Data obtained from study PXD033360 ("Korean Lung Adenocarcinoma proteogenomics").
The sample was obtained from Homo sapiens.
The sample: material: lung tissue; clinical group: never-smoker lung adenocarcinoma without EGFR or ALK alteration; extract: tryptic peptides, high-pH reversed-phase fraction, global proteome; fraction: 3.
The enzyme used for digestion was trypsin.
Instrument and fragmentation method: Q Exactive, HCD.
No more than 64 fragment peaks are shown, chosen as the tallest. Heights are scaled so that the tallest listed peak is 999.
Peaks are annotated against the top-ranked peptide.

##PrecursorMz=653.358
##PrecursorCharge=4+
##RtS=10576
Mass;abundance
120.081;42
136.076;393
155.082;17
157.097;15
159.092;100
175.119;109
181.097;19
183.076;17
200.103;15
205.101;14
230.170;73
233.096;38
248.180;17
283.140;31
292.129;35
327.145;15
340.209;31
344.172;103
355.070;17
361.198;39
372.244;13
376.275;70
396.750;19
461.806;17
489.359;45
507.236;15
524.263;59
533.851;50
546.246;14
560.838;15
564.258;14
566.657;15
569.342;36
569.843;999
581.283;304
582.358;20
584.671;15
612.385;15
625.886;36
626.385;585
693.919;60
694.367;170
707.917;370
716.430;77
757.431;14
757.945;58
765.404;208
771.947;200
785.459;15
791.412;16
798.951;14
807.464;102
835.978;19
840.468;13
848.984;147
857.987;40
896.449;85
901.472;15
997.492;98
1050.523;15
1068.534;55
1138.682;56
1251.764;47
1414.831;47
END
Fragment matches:
  175.119 y1 +R
  361.198 y2 +W
  524.263 y3 +Y
  581.283 y4 +G
  694.367 y5 +L
  765.404 y6 +A
  896.449 y7 +M
  997.492 y8 +T
  1068.534 y9 +A
  372.244 b2 +[+229.1629]-AA
  461.806 b7^2+
  1138.682 b9 +TD
  569.843 b9^2+
  1251.764 b10 +L
  626.385 b10^2+
  1414.831 b11 +Y
  707.917 b11^2+
  771.947 b12^2+ +Q
  807.464 b13^2+ +A
  857.987 b14^2+ +T
  344.172 y2-NH3
  507.236 y3-NH3
  564.258 y4-NH3
  1050.523 y9-H2O
  582.358 b4-NH3
  340.209 b5-NH3^2+
  396.750 b6-NH3^2+
  560.838 b9-H2O^2+
  798.951 b13-NH3^2+
  848.984 b14-H2O^2+
  200.103 QA internal
  205.101 TM-CO internal
  233.096 TM internal
  292.129 YQ internal
  136.076 imm Y
  159.092 imm W
  230.170 whole tag
ID: [+229.1629]-AAARPLLTDLYQATMALGYWR
Confidence: 99%
Molecular formula: C117[13C]4H189N30[15N]O31S; Explained intensity: 86%; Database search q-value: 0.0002; Protein match: Nicotinate phosphoribosyltransferase (NAPRT, Q6XQN6); Organism: Homo sapiens